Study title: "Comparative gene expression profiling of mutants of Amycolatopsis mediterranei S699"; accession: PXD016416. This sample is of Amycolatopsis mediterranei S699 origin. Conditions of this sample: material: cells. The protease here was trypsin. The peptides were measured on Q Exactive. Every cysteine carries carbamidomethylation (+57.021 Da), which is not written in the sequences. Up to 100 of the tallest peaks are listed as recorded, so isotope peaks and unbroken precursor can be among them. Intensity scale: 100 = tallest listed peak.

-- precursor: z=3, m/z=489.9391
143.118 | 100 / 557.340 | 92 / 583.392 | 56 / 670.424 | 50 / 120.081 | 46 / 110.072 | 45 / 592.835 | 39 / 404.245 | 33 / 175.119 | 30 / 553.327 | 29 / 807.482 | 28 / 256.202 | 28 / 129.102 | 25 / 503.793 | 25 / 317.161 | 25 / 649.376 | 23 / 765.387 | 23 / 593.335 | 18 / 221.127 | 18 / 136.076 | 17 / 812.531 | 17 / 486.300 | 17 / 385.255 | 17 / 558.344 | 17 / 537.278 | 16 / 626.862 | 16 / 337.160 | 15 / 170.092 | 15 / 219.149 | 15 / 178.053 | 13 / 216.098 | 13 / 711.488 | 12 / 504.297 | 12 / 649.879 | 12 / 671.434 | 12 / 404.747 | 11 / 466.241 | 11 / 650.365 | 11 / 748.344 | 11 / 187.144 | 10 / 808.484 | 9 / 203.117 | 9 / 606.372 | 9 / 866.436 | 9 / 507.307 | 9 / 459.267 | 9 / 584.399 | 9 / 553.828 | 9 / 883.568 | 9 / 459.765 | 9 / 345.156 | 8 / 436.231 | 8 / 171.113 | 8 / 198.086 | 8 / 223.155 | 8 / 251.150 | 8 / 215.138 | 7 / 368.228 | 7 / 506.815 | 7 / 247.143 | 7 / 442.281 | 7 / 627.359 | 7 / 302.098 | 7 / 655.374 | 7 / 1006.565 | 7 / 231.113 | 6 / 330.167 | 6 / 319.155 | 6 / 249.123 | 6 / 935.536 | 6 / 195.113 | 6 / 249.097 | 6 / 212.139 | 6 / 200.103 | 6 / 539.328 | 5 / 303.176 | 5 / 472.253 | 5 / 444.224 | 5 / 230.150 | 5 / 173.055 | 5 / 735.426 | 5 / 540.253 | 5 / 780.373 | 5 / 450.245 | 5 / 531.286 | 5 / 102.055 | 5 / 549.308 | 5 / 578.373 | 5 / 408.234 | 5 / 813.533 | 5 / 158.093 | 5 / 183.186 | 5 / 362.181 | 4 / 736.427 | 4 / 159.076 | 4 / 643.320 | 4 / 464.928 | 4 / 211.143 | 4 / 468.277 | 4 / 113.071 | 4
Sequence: GGTFVAQHIATPLR
Confidence in the match: almost certain
Also possible: none
Chemical formula: C66H106N20O18 | Calculated mass: 1466.7994 Da | Matched intensity: 44% | Bonds covered: 10 of 13 | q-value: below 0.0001 | From protein: Bifunctional aldehyde dehydrogenase/enoyl-CoA hydratase (RAM_07940, A0A9R0U6Z7) | Organism: Amycolatopsis mediterranei
Assignments: immonium H 110.072, immonium F 120.081, y1-NH3 158.093, y1 175.119, b3-H2O 198.086, b3 216.098, internal AQH 337.160, b4-H2O 345.156, y3-NH3 368.228, y3 385.255, y7++ 404.245, y7++ M+1 404.747, internal VAQH 436.231, b5-H2O 444.224, internal AQHI 450.245, y8-H2O++ 459.267, y8-H2O++ M+1 459.765, y8++ 468.277, y4 486.300, y9++ 503.793, y9++ M+1 504.297, y5-H2O 539.328, y10++ 553.327, y10++ M+1 553.828, y5 557.340, y5 M+1 558.344, y11++ 626.862, y11++ M+1 627.359, b7-H2O 643.320, y6 670.424, y6 M+1 671.434, b8-H2O 780.373, y7 807.482, y7 M+1 808.484, y8 935.536